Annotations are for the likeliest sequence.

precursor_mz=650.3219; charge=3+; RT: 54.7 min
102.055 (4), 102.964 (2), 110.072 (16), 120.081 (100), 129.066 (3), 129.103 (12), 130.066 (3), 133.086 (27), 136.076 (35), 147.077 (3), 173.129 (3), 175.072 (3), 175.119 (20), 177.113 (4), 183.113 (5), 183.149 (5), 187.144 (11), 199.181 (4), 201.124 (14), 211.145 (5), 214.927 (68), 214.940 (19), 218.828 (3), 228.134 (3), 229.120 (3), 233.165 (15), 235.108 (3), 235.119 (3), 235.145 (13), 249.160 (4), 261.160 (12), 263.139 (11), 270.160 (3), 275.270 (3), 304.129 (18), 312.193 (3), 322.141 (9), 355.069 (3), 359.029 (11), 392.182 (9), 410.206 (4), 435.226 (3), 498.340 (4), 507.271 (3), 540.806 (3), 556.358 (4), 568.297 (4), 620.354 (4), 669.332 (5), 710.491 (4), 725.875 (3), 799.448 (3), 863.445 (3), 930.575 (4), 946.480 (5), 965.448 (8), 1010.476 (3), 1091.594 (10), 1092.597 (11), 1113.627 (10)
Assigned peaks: 175.119 = y1; 507.271 = y4; 620.354 = y5; 863.445 = y7; 1010.476 = y8; 175.072 = b2; 322.141 = b3; 435.226 = b4; 556.358 = y5-CH4SO; 799.448 = y7-CH4SO; 946.480 = y8-CH4SO; 304.129 = b3-H2O; 147.077 = a2; 392.182 = int. IYD; 102.055 = immonium E; 120.081 = immonium F; 136.076 = immonium Y
Plausible peptides:
- SSFIIYDIM[+15.9949]NELM[+15.9949]GKR, probability 0.99
Elemental formula: C85H137N21O27S2
Theoretical neutral mass: 1947.9434 Da
Error: +0.2 ppm
Cleavages seen: 8 of 15
Protein match: Small ribosomal subunit protein mS39 (PTCD3, Q96EY7)
Precursor neutral mass: 1947.944 Da

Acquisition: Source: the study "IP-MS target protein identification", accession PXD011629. Antibody cross-linked to CNBr-activated Sepharose 4B, pull-down from membrane or nuclear extracts; target band excised from Coomassie-stained SDS-PAGE, in-gel digested; LC-MS/MS on Q Exactive or LTQ Orbitrap Velos. The sample: material: SDS-PAGE gel band of immunoprecipitate; treatment: immunoprecipitation with monoclonal antibody; extract: antibody pull-down, in-gel digest. Proteins were subjected to digestion with trypsin. Tandem mass spectra were obtained by HCD.